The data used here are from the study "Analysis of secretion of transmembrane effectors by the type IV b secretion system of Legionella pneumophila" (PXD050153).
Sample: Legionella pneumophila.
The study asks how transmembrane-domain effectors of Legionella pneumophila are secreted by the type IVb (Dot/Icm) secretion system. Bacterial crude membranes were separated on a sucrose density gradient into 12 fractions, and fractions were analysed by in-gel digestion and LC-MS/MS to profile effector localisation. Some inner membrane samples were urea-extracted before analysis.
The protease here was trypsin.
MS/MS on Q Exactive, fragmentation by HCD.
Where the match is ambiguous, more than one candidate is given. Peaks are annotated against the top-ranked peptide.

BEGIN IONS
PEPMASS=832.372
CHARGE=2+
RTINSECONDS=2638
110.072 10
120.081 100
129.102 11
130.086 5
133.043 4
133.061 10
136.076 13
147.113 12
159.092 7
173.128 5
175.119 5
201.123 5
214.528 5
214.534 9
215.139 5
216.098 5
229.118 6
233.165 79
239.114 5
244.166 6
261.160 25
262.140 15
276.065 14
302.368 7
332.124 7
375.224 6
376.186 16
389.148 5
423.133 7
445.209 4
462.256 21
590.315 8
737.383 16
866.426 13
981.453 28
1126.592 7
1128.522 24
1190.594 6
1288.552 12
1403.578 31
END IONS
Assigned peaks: y1 +K (147.113), y2 +D (262.140), y3 +L (375.224), y4 +S (462.256), y5 +Q (590.315), y6 +F (737.383), y7 +E (866.426), y8 +D (981.453), y9 +F (1128.522), y10 +C[Carbamidomethyl] (1288.552), y11 +D (1403.578), b2 +FL (261.160), b3 +D (376.186), y1-H2O (129.102), y1-NH3 (130.086), a2 (233.165), SL-CO internal (173.128), SL internal (201.123), QS internal (216.098), LD internal (229.118), DC[Carbamidomethyl] internal (276.065), LDC[Carbamidomethyl] internal (389.148), DC[Carbamidomethyl]F internal (423.133), imm. F (120.081), imm. C(cam) (133.043)
Best hit: FLDC[Carbamidomethyl]FDEFQSLDK, 0.99
Molecular formula: C75H106N16O25S | Intensity explained: 82% | Cleavages seen: 11 of 12 | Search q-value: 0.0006 | Neutral mass: 1662.729 Da | Stretches of unproven order: F1-L2